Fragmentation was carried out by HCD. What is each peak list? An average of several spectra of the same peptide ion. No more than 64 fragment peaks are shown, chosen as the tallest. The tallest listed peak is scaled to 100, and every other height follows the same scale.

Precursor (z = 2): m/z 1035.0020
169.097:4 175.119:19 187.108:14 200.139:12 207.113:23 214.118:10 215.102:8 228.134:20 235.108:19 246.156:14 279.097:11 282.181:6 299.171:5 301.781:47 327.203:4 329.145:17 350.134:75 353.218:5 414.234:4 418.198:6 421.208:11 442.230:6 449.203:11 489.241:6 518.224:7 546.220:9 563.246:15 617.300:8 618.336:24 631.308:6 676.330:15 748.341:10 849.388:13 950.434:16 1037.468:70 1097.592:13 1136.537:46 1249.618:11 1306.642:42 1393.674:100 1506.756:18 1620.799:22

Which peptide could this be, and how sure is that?
  AYDVNISGLVSTTMQNEAR (secure, 99%)

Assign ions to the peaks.
1393.67: y13
350.13: b3
1037.47: y9
1136.54: y10
1306.64: y12
207.11: a2
1620.80: y15
228.13: int NI
235.11: b2
175.12: y1
1506.76: y14
329.15: int DVN
950.43: y8
676.33: b6
563.25: b5
246.16: y2
187.11: int VS
849.39: y7
200.14: int NI-CO
1249.62: y11
421.21: a4
279.10: int YD
449.20: b4
214.12: int VN
748.34: y6
546.22: b5-NH3
617.30: y5
215.10: int DV
489.24: y4
442.23: int DVNI
327.20: int VNI
414.23: int VNIS
169.10: int VS-H2O

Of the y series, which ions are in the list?
y1, y2, y4, y5, y6, y7, y8, y9, y10, y11, y12, y13, y14 and y15.

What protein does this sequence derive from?
Antitoxin CcdA (ccdA, P62552), residues 19 to 37.